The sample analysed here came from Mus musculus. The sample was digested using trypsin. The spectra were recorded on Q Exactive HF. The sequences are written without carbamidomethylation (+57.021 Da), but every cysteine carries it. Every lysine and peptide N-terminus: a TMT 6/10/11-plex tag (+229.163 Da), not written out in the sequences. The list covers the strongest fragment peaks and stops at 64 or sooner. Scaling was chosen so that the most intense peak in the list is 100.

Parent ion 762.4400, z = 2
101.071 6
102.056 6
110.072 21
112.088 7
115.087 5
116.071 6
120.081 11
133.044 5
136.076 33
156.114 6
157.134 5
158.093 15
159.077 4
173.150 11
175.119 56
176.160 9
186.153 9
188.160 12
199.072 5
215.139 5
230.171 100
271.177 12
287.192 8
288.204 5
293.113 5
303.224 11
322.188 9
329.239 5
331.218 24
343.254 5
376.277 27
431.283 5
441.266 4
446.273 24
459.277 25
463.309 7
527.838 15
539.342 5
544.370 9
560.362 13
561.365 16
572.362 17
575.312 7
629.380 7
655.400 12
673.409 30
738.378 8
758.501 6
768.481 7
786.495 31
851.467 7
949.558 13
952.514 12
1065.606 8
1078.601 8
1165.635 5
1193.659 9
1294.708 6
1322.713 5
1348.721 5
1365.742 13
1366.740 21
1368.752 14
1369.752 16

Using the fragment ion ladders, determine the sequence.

Neutral precursor mass: 1522.865 Da, from m/z 762.4400 at charge 2+.

From a start of water plus a proton (19.018), the y ions read from the C-terminal end:
y1 175.119: +156.101 = R
y2 288.204: +113.085 = L/I
y4 446.273: +158.069 = a gap that could be A + S, or G + T
y5 575.312: +129.039 = E
y6 738.378: +163.066 = Y
y7 851.467: +113.089 = L/I
y8 952.514: +101.047 = T
y9 1065.606: +113.092 = L/I
y10 1193.659: +128.053 = Q
Remainder from the last y ion to MH+: 330.21 = T with the terminal +229.16

The b series goes from the N-terminus, and its starting value is a proton (1.007):
b1 331.218: +330.211 = T with the terminal +229.16
b2 459.277: +128.059 = Q
b3 572.362: +113.085 = L/I
b4 673.409: +101.047 = T
b5 786.495: +113.086 = L/I
b6 949.558: +163.063 = Y
b7 1078.601: +129.043 = E
b8 1165.635: +87.034 = S
Going from the last b ion to the whole peptide (MH+ minus water): 340.23 = a stretch of undetermined residues

Joining the ladders at b 1165.635 and y 288.204: 71.04 = A

This spectrum was matched to TQLTLYESALR, which has a computed mass of 1522.856 Da. The ladders do not distinguish L from I.

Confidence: 99%
Peak identities:
101.071 immonium Q
102.056 immonium E
112.088 immonium R-NH3
136.076 immonium Y
158.093 y_1-NH3
159.077 SA internal
175.119 y_1
215.139 LT internal
230.171 cleaved tag
271.177 y_2-NH3
288.204 y_2
293.113 YE internal
303.224 a_1
331.218 b_1
431.283 a_2
441.266 b_2-H2O
446.273 y_4
459.277 b_2
544.370 a_3
572.362 b_3
575.312 y_5
655.400 b_4-H2O
673.409 b_4
738.378 y_6
758.501 a_5
768.481 b_5-H2O
786.495 b_5
851.467 y_7
949.558 b_6
952.514 y_8
1065.606 y_9
1078.601 b_7
1165.635 b_8
1193.659 y_10